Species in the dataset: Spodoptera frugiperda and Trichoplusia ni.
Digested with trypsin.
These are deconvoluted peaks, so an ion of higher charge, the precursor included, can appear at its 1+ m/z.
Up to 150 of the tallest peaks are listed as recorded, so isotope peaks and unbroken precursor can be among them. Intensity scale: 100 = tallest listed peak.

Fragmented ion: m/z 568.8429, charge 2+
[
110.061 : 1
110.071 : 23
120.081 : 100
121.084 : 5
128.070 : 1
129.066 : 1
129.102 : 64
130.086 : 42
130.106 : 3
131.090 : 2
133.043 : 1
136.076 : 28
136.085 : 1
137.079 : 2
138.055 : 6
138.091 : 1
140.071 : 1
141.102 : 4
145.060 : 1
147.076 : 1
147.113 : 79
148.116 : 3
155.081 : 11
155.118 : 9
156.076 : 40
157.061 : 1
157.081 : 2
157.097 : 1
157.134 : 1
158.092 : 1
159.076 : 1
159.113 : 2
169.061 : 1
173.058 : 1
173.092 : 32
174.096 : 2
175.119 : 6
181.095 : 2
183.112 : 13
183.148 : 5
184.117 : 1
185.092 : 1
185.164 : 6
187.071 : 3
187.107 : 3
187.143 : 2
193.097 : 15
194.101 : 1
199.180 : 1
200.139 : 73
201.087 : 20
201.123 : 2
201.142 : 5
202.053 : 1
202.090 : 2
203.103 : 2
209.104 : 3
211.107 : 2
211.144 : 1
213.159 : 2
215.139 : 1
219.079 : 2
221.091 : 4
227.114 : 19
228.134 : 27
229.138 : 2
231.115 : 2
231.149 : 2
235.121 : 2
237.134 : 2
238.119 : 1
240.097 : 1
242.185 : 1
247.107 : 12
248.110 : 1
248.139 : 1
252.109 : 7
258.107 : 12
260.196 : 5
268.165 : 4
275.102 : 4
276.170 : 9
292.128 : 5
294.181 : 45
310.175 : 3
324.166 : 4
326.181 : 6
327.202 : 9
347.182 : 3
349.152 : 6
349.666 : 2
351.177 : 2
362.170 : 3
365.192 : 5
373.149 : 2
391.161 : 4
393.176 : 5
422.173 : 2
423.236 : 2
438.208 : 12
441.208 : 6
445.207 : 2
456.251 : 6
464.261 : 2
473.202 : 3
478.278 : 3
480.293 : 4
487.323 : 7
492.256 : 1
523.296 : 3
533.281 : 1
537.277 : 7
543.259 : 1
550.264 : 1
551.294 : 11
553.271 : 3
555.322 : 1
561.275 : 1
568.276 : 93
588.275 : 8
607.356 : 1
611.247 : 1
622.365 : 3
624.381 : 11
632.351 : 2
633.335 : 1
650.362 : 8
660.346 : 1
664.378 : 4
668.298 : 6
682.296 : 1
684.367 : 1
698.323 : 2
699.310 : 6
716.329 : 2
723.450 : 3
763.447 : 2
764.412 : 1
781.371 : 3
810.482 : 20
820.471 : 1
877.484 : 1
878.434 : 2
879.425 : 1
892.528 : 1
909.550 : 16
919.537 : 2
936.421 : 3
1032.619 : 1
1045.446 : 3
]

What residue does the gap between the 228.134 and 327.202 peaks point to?
The difference is 99.068, which corresponds to valine (V), residue mass 99.068.

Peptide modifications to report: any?
No modifications to list.

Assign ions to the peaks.
147.113 is y1, 200.139 is a2, 129.102 is y1-H2O, 130.086 is y1-NH3, 228.134 is b2, 110.071 is H immonium, 810.482 is y7, 909.550 is y8, 438.208 is int SVHN, 624.381 is y5, 327.202 is b3, 650.362 is b6, 487.323 is y4, 365.192 is int HNI, 201.142 is a2 M+1, 260.196 is y2, 324.166 is int SVH, 478.278 is int HNIL, 130.106 is y1-H2O M+1, 723.450 is y6, 148.116 is y1 M+1, 310.175 is b3-NH3, 622.365 is a6, 131.090 is y1-NH3 M+1, 229.138 is b2 M+1, 423.236 is int VSVH, 351.177 is int VHN, 632.351 is b6-H2O, 464.261 is int VHNI, 211.107 is b2-NH3, 607.356 is y5-NH3, 633.335 is b6-NH3, 242.185 is y2-H2O, 892.528 is y8-NH3, 877.484 is b8

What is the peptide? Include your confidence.
NLVSVHNILK
Match probability: 99%